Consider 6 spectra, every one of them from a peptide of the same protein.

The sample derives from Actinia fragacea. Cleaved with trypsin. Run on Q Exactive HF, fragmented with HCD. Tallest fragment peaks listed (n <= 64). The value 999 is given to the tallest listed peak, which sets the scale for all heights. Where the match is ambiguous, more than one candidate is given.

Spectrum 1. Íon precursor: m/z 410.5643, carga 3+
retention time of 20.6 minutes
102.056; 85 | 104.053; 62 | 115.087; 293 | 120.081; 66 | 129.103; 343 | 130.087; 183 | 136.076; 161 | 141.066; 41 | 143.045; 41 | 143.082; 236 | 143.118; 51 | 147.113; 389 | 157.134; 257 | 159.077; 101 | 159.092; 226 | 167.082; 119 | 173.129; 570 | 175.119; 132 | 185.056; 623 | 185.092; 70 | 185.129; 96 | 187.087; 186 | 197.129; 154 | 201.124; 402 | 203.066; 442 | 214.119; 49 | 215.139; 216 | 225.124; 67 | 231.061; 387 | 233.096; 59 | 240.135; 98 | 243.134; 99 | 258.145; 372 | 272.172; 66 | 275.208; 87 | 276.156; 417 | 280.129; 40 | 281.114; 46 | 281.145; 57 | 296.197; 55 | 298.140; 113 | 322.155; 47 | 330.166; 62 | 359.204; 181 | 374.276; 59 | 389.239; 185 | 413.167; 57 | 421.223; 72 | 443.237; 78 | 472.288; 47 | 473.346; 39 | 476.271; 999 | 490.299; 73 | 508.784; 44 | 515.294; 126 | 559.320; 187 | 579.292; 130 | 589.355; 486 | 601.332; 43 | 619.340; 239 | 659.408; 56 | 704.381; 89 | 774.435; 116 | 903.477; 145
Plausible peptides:
1. AAALEDADVVKK, 99%
Annotation:
147.113	y1
129.103	y1-H2O
115.087	a2
143.082	b2
130.087	y1-NH3
903.477	y8
774.435	y7
275.208	y2
102.056	imm(E)
443.237	y8-H2O++
374.276	y3
659.408	y6
214.119	b3
508.784	y9++
473.346	y4

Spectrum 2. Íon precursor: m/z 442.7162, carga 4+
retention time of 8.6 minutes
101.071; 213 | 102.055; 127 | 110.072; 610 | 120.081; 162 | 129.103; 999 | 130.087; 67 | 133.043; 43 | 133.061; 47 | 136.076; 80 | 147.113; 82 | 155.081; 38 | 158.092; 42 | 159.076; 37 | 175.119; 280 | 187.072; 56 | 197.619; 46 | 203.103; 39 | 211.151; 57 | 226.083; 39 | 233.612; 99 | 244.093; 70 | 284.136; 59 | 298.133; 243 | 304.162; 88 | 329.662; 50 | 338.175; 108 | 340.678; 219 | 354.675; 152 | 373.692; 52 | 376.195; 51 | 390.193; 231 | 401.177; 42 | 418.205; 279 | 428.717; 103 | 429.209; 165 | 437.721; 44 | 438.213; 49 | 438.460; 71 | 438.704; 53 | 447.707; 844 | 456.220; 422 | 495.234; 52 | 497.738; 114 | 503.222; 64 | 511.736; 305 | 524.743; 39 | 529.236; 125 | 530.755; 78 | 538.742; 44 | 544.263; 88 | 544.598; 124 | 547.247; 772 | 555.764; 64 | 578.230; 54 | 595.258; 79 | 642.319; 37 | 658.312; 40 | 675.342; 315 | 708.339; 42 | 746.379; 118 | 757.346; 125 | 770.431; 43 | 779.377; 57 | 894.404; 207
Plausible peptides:
1. HGRDEIADQAKENER, 99%
Annotation:
447.707	b8++
547.247	y4
110.072	imm(H)
675.342	y5
511.736	b9++
175.119	y1
418.205	y3
298.133	b5++
390.193	b7++
101.071	imm(Q)
894.404	b8
429.209	y7-NH3++
354.675	b6++
102.055	imm(E)
529.236	y4-H2O
544.598	y14+++ isotope
746.379	y6
338.175	y5++
428.717	y7-H2O++
233.612	b4++
544.263	y14+++
304.162	y2
595.258	b5
530.755	y9++
438.460	prec-NH3++++
244.093	DQ internal
503.222	b9-NH3++
779.377	b7
187.072	AD internal
578.230	b5-NH3
438.704	b8-H2O++
495.234	y8++
373.692	y6++
329.662	y5-NH3++
438.213	prec-H2O++++
437.721	y7++
538.742	b10-NH3++
158.092	y1-NH3
708.339	b6
401.177	y3-NH3
658.312	y5-NH3
159.076	AD-CO internal

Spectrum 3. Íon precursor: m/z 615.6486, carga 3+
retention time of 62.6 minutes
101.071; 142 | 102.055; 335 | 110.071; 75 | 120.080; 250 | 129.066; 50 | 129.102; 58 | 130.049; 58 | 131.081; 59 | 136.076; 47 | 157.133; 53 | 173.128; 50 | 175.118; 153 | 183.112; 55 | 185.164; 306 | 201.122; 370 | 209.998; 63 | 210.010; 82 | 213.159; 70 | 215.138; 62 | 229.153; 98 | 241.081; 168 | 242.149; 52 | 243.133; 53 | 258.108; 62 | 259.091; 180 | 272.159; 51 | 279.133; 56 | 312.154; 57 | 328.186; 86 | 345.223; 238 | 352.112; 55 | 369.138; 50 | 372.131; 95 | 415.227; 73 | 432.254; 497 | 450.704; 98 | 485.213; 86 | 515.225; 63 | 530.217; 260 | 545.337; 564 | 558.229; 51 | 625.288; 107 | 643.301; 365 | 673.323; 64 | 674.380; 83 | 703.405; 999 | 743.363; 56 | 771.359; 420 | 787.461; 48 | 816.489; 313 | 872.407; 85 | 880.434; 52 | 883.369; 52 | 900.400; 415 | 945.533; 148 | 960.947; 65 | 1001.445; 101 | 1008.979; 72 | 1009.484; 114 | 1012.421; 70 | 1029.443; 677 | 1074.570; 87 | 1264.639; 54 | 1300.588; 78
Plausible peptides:
1. ERDELQEELSAISGLR, 99%
Annotation:
703.405	y7
1029.443	b8
545.337	y5
432.254	y4
771.359	b6
900.400	b7
201.122	LS internal
643.301	b5
102.055	a1
816.489	y8
530.217	b4
345.223	y3
259.091	EE internal
241.081	EE-H2O internal
175.118	y1
945.533	y9
101.071	imm(Q)
625.288	b5-H2O
1001.445	a8
450.704	b7++
1074.570	y10
872.407	a7
1300.588	b11
415.227	y4-NH3
1012.421	b8-NH3
515.225	b8++
215.138	EL-CO internal
258.108	QE internal
743.363	a6
183.112	LS-H2O internal
243.133	EL internal
883.369	b7-NH3
242.149	LQ internal
272.159	LSA internal
173.128	LS-CO internal

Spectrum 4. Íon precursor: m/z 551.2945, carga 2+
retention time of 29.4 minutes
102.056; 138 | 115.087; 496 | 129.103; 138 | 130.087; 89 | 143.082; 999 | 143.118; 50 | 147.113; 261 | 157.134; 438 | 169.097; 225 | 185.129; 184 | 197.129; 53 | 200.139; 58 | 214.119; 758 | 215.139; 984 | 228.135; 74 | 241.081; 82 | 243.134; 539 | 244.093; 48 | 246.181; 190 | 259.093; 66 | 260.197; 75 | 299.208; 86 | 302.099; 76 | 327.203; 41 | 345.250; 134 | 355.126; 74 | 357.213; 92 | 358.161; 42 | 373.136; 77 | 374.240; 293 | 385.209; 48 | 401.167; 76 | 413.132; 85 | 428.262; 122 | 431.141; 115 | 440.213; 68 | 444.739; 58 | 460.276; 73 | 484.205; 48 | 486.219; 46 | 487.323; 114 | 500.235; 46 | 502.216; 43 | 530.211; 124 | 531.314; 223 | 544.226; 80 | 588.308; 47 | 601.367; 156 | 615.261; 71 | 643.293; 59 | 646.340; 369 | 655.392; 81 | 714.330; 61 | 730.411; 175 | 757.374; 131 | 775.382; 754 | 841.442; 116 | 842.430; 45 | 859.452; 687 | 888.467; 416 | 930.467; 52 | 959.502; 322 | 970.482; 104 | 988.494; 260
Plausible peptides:
1. AAALEDADVVK, 99%
Annotation:
143.082	b2
215.139	LE-CO internal
214.119	b3
775.382	y7
243.134	LE internal
115.087	a2
157.134	AL-CO internal
888.467	y8
646.340	y6
959.502	y9
147.113	y1
531.314	y5
246.181	y2
185.129	AL internal
102.056	imm(E)
129.103	y1-H2O
345.250	y3
757.374	y7-H2O
431.141	EDAD internal
130.087	y1-NH3
299.208	a4
401.167	DADV internal
302.099	DAD internal
460.276	y4
444.739	y8++
385.209	AALE internal
358.161	LED internal
327.203	b4

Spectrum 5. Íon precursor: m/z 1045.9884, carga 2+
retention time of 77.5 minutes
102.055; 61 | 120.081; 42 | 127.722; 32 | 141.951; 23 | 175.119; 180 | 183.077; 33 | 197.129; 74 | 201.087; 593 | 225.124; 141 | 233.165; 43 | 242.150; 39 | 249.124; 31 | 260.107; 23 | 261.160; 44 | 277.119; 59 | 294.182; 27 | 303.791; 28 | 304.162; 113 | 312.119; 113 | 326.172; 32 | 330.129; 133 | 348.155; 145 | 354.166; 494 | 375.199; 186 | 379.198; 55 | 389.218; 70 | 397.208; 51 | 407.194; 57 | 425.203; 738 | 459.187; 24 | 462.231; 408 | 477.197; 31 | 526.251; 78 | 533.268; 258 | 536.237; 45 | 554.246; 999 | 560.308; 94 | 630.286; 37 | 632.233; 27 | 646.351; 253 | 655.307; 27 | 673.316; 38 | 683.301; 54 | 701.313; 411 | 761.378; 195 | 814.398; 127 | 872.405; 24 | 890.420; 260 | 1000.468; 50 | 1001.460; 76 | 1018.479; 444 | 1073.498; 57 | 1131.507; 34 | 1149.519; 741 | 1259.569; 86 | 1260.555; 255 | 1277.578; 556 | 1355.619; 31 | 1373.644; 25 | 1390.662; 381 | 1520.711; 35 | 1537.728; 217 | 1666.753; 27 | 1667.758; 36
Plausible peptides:
1. [Gln->pyro-Glu]-QLEAEFLQMQEDLASAER, 99%
Annotation:
554.246	b5
1149.519	y10
425.203	b4
201.087	EA internal
1277.578	y11
354.166	b3
1018.479	y9
701.313	b6
462.231	y4
1390.662	y12
890.420	y8
533.268	y5
1260.555	y11-NH3
646.351	y6
1537.728	y13
761.378	y7
375.199	y3
175.119	y1
348.155	AEF internal
225.124	b2
330.129	EAE internal
814.398	b7
304.162	y2
312.119	EAE-H2O internal
1259.569	y11-H2O
526.251	a5
1001.460	y9-NH3
197.129	a2
389.218	FLQ internal
102.055	imm(E)
277.119	EF internal
1073.498	b9
407.194	b4-H2O
683.301	b6-H2O
397.208	a4
1000.468	y9-H2O
536.237	b5-H2O
261.160	FL internal
233.165	FL-CO internal
120.081	imm(F)
242.150	LQ internal
673.316	a6
630.286	y11-H2O++
1520.711	y13-NH3
1131.507	y10-H2O
183.077	EA-H2O internal
326.172	a3
477.197	EAEF internal
249.124	EF-CO internal
1373.644	y12-NH3
872.405	y8-H2O
260.107	QM internal

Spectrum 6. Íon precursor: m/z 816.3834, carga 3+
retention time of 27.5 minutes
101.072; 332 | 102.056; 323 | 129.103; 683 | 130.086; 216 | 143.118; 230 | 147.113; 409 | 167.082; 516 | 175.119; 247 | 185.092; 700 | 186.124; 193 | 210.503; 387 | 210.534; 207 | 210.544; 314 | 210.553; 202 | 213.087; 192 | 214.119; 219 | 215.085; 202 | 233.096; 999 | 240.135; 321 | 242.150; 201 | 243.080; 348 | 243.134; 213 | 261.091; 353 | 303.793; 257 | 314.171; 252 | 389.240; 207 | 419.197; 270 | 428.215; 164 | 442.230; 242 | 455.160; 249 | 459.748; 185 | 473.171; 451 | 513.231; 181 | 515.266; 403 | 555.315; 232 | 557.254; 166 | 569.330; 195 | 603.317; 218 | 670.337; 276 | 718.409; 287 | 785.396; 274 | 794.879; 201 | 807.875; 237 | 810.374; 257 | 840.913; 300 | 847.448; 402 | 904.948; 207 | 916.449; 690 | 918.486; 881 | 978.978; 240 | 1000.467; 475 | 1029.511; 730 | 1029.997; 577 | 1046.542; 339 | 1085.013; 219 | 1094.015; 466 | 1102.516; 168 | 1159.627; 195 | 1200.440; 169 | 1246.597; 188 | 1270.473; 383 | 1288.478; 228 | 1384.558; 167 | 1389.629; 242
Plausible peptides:
1. EMETMQQHSDALQAENSKLEK, 99%
Annotation:
233.096	a2
918.486	y8
1029.511	y18++
129.103	y1-H2O
1094.015	y19++
473.171	b4-H2O
147.113	y1
515.266	y9-NH3++
847.448	y7
1270.473	b11-H2O
261.091	b2
243.080	b2-H2O
1046.542	y9
101.072	imm(Q)
102.056	a1
840.913	y15-NH3++
718.409	y6
785.396	y14++
810.374	prec-H2O+++
442.230	LQAE internal
978.978	y17++
1288.478	b11
1085.013	y19-H2O++
130.086	y1-NH3
243.134	LE internal
904.948	y16-NH3++
389.240	y3
242.150	LQ internal
1159.627	y10
459.748	y8++
1200.440	b10-NH3
1384.558	b12-NH3
428.215	DALQ internal

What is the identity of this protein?
Myosin-10-like (LOC116307794, A0A6P8J216, Actinia tenebrosa).